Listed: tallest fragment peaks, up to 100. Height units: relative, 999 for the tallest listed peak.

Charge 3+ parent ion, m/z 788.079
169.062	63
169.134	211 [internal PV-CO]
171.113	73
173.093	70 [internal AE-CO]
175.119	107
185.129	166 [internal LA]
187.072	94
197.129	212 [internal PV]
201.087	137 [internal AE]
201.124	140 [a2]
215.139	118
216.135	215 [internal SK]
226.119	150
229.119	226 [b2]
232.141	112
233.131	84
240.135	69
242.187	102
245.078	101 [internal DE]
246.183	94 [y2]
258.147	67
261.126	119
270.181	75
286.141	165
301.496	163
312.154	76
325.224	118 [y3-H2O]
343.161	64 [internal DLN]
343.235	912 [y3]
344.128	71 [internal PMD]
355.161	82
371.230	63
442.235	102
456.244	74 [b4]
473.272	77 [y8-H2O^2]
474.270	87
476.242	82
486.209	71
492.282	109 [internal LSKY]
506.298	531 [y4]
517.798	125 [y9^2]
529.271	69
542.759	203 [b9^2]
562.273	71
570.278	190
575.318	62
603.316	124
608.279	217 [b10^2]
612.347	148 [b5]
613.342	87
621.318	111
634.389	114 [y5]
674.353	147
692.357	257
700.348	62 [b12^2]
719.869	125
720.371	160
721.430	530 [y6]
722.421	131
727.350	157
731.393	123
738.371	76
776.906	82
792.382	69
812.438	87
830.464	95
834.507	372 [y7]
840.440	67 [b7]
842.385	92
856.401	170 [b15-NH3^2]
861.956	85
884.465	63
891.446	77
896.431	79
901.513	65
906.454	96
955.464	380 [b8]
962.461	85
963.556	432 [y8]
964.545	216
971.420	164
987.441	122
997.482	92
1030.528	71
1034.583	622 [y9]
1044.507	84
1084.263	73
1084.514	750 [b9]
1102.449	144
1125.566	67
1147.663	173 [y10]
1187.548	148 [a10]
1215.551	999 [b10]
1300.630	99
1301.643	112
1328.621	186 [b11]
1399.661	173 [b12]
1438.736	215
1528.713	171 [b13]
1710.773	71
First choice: IDLNRPMDEMLAELSKYPVK [99%]
Modified residues: none | Theoretical neutral mass: 2361.2072 Da | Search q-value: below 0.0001 | Residues whose order the peaks leave open: I1-D2, L3-N4, P6-M7, V19-K20

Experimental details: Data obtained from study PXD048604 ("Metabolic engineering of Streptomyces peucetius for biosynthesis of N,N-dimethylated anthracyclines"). Taxon: Streptomyces peucetius subsp. caesius. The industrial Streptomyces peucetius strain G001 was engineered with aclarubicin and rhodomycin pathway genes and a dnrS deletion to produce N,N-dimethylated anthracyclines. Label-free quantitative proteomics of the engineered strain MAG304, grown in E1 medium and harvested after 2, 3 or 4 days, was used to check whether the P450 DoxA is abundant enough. Digestion enzyme: trypsin. Fragmentation was carried out by HCD, with Q Exactive HF as the instrument.